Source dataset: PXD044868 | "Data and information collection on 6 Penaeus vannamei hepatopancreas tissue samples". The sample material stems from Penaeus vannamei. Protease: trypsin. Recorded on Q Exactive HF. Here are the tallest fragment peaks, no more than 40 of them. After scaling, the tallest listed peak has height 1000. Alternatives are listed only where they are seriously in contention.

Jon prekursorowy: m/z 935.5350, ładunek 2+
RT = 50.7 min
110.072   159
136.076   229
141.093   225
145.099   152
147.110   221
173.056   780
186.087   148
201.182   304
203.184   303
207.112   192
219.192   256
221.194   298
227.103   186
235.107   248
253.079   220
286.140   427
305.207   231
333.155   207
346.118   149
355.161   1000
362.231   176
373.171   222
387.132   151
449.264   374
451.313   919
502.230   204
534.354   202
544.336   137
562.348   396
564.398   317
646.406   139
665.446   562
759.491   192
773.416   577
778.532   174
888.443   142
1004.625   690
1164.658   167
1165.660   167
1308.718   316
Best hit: [iTRAQ8plex]-GSLPPILN[Deamidated]ALEVEGR, favoured, 75%
Neutral mass: 1869.055 Da
What each peak is:
mz,ion
773.416,y7
888.443,y8
1308.718,y12
362.231,b1
449.264,b2
562.348,b3
544.336,b3-18
534.354,a3